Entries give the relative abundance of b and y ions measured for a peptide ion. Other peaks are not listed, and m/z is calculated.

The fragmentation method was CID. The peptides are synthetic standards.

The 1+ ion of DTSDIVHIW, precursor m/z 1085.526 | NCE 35
455.24 90 y3
532.22 20 b5
554.31 30 y4
631.29 50 b6
667.39 20 y5
768.35 519 b7
782.42 30 y6
881.44 999 b8
970.50 60 y8

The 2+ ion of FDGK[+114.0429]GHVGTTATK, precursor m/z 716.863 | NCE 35
248.16 50 y2
263.10 10 b2
319.20 20 y3
320.12 20 b3
339.20 10 y7^2
407.72 10 y8^2
420.25 50 y4
521.29 40 y5
557.77 120 b10^2
562.26 80 b4
578.31 300 y6
585.81 999 y11^2
593.29 70 b11^2
619.28 100 b5
643.33 150 y12^2
677.38 270 y7
756.34 60 b6
814.44 90 y8
855.41 220 b7
871.46 350 y9
912.43 20 b8
1013.48 40 b9
1114.53 40 b10
1170.62 20 y11
1185.56 40 b11
1286.61 40 b12

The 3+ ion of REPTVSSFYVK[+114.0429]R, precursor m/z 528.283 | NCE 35
175.12 90 y1
242.63 20 b4^2
258.67 30 y3^2
286.15 20 b2
292.16 20 b5^2
335.68 40 b6^2
340.20 160 y4^2
413.73 150 y5^2
417.26 400 y2
452.73 50 b8^2
457.25 110 y6^2
484.25 170 b4
500.76 140 y7^2
516.33 999 y3
534.26 40 b9^2
550.30 20 y8^2
583.32 270 b5
600.82 20 y9^2
649.35 20 y10^2
670.35 140 b6
679.39 679 y4
704.86 70 b11^2
713.87 20 y11^2
757.38 220 b7
826.46 140 y5
904.45 210 b8
913.49 40 y6
1000.52 20 y7
1067.52 60 b9
1166.58 10 b10

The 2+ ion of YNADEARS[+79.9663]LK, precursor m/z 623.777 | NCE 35
260.20 290 y2
278.11 869 b2
349.15 260 b3
392.19 70 y6^2
410.68 30 b7^2
427.20 220 y3
449.71 120 y7^2
464.18 789 b4
485.22 999 y8^2
494.18 140 b8^2
542.25 370 y9^2
550.72 20 b9^2
583.30 470 y4
593.22 180 b5
654.33 350 y5
664.26 30 b6
783.38 539 y6
820.36 470 b7
898.40 360 y7
969.44 430 y8
987.36 140 b8
1083.48 30 y9
1100.44 80 b9

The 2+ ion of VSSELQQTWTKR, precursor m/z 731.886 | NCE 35
274.14 100 b3
303.21 150 y2
403.18 150 b4
404.26 350 y3
410.23 50 y6^2
474.26 100 y7^2
516.27 175 b5
530.80 325 y8^2
590.34 375 y4
595.32 200 y9^2
638.84 999 y10^2
644.33 175 b6
682.35 924 y11^2
691.39 699 y5
772.38 75 b7
819.45 774 y6
873.43 75 b8
947.51 874 y7
1059.51 75 b9
1060.59 500 y8
1160.56 75 b10
1189.63 75 y9
1276.66 100 y10
1288.65 150 b11

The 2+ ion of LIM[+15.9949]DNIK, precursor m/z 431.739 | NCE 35
147.11 10 y1
227.18 200 b2
374.21 60 b3
375.20 90 y6^2
489.27 100 y4
636.30 999 y5
716.36 20 b6
749.39 50 y6

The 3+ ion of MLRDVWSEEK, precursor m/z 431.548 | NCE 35
245.13 60 b2
246.62 80 y4^2
258.63 340 b4^2
276.16 180 y2
308.17 160 b5^2
339.66 320 y5^2
389.19 739 y6^2
401.23 939 b3
405.20 100 y3
444.72 80 b7^2
492.23 999 y4
509.24 120 b8^2
516.26 859 b4
524.76 340 y8^2
573.77 420 b9^2
581.30 779 y9^2
615.33 440 b5
678.31 340 y5
777.38 380 y6
801.41 40 b6

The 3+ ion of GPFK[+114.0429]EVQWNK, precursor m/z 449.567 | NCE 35
147.11 109 y1
155.08 55 b2
261.16 164 y2
272.65 109 b4^2
288.15 127 y4^2
302.15 182 b3
337.17 236 b5^2
337.68 309 y5^2
386.70 527 b6^2
402.21 91 y6^2
523.27 273 y7^2
543.77 109 b8^2
544.29 218 b4
575.29 999 y4
596.81 763 y8^2
600.79 200 b9^2
645.34 382 y9^2
673.33 582 b5
674.36 236 y5
772.40 91 b6
803.40 18 y6

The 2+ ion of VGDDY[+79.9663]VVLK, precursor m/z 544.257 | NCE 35
157.10 30 b2
260.20 210 y2
272.12 110 b3
359.27 519 y3
387.15 260 b4
408.70 10 y6^2
458.33 160 y4
466.21 360 y7^2
494.72 360 y8^2
630.18 70 b5
701.36 470 y5
729.25 310 b6
816.39 370 y6
828.32 190 b7
931.42 779 y7
941.40 230 b8
988.44 999 y8

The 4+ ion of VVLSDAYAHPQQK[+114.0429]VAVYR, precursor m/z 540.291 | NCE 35
199.14 40 b2
508.29 30 y4
548.96 10 y13^3
587.30 30 y14^3
601.84 10 y9^2
616.31 170 y15^3
654.01 999 y16^3
687.03 50 y17^3
880.45 20 y14^2
923.96 10 y15^2

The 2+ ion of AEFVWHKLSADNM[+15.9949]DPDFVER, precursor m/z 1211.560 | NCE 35
550.30 280 y4
633.30 20 b5
762.38 999 y6
770.36 90 b6
877.41 30 y7
895.41 70 y15^2
898.46 110 b7
988.45 80 y16^2
1011.54 110 b8
1024.44 20 y8
1098.57 50 b9
1111.52 110 y18^2
1138.48 260 y9
1169.61 50 b10
1253.51 50 y10
1284.64 240 b11
1324.55 60 y11
1398.68 20 b12
1411.58 140 y12
1524.66 130 y13
1545.72 20 b13
1652.76 70 y14
1660.74 420 b14
1789.82 30 y15
1872.82 60 b16

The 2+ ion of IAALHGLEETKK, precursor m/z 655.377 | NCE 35
256.17 185 b3
275.21 74 y2
282.17 37 b6^2
369.25 74 b4
376.26 148 y3
403.23 74 b8^2
471.26 407 y8^2
505.30 111 y4
506.31 370 b5
518.28 148 b10^2
527.80 296 y9^2
563.33 555 b6
582.32 111 b11^2
598.84 296 y11^2
634.34 222 y5
676.41 111 b7
747.42 111 y6
804.45 740 y7
805.46 407 b8
934.50 222 b9
941.51 999 y8
1035.55 222 b10
1054.59 185 y9
1125.63 74 y10
1163.64 333 b11

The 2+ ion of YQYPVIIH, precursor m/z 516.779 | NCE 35
269.16 20 y2
292.13 599 b2
371.22 20 y6^2
382.24 20 y3
435.25 20 y7^2
455.19 230 b3
481.31 10 y4
578.37 460 y5
741.43 999 y6
764.40 10 b6
877.48 20 b7